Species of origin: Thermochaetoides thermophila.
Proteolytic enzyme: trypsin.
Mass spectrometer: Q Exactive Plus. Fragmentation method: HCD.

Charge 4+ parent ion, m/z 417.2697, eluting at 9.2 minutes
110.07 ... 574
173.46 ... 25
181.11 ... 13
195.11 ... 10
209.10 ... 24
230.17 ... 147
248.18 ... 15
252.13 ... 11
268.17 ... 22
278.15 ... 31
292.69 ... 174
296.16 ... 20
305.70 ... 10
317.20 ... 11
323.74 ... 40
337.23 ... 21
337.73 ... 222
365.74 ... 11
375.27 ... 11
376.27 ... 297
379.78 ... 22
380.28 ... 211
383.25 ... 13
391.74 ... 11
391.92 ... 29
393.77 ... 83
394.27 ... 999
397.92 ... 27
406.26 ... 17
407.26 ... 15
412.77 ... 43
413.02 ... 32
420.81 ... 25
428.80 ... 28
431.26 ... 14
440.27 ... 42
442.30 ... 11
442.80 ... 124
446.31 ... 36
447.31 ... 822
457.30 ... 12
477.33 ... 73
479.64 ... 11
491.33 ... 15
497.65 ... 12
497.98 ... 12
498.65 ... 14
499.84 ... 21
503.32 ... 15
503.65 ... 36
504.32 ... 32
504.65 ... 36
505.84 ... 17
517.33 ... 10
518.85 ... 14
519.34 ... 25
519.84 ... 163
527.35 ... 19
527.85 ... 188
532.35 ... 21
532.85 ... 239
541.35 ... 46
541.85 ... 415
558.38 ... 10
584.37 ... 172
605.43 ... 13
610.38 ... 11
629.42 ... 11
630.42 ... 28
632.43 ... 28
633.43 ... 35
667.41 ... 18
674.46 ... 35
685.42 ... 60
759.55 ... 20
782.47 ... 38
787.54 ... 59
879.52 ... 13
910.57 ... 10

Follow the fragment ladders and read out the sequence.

The precursor sits at m/z 417.2697 with charge 4+, so the neutral mass is 1665.050 Da.

The y-ion series, read from the C-terminus, with a start of 19.018 (water plus a proton):
y1 376.27: +357.25 = K(+229.16)
y2 447.31: +71.04 = A
y3 584.37: +137.06 = H
y4 685.42: +101.05 = T
y5 782.47: +97.05 = P
y6 879.52: +97.05 = P
The gap from the last y ion to the whole peptide (MH+) is 786.54, which corresponds to an unresolved gap

Here is the b series, read from the N-terminus and starting from a proton (1.007):
b1 317.20: +316.19 = S with the terminal +229.16
b2 674.46: +357.26 = K(+229.16)
b3 787.54: +113.08 = L/I

Matched to [+229.1629]-SK[+229.1629]LPPTHAK[+229.1629], 1665.055 Da calc. The ladders do not distinguish L from I.

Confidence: 99%
Identified fragments:
376.27  y1
447.31  y2
584.37  y3
292.69  y3++
685.42  y4
782.47  y5
391.74  y5++
879.52  y6
440.27  y6++
317.20  b1
674.46  b2
337.73  b2++
787.54  b3
394.27  b3++
442.80  b4++
491.33  b5++
541.85  b6++
610.38  b7++
407.26  b7+++
667.41  y4-H2O
431.26  y6-H2O++
532.85  b6-H2O++
759.55  a3
412.77  precursor-H2O++++
413.02  precursor-NH3++++
181.11  internal-HA-CO
195.11  internal-PP
209.10  internal-HA
278.15  internal-PPT-H2O
296.16  internal-PPT
110.07  imm. H
230.17  cleaved tag